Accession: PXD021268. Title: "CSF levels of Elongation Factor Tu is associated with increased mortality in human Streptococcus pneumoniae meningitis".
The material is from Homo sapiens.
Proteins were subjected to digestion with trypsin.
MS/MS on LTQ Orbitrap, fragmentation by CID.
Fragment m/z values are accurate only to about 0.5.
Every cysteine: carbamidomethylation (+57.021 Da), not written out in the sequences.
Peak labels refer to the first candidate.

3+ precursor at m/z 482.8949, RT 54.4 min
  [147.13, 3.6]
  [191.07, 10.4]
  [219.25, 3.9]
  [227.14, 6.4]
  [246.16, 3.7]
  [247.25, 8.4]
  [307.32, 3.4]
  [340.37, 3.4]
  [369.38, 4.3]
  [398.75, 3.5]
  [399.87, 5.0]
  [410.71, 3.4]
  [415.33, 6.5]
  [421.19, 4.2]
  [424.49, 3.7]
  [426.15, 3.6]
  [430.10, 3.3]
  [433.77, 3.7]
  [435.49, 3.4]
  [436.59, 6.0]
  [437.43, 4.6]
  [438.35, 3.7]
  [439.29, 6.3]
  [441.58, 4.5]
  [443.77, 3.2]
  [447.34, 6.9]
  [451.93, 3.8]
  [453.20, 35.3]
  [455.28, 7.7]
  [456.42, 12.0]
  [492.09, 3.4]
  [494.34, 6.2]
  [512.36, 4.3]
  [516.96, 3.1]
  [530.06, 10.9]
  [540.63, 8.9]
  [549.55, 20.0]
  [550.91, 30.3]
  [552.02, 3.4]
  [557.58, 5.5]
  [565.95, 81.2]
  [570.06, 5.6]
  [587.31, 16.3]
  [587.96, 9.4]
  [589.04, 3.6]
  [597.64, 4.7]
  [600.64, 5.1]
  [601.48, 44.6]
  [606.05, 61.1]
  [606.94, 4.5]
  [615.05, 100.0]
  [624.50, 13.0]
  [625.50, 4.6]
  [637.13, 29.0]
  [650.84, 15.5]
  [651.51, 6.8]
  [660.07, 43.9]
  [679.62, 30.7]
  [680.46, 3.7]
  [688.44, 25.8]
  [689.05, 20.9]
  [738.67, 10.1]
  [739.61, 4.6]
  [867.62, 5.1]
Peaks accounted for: 147.13 y1 +K, 246.16 y2 +V, 494.34 y8(2+), 615.05 y10(2+) +IQ, 219.25 b2 +AF, 565.95 b9(2+), 601.48 b10(2+) +A, 650.84 b11(2+) +V, 453.20 y4-NH3, 549.55 y9-H2O(2+), 191.07 a2, 688.44 y11(2+) or y6
Top candidate: AFIQLWAFDAVK with a calcium ion in place of two protons (+37.947 Da) (unlocalised)
Est. probability: 85%
Taxon: Homo sapiens; Measured neutral mass: 1445.663 Da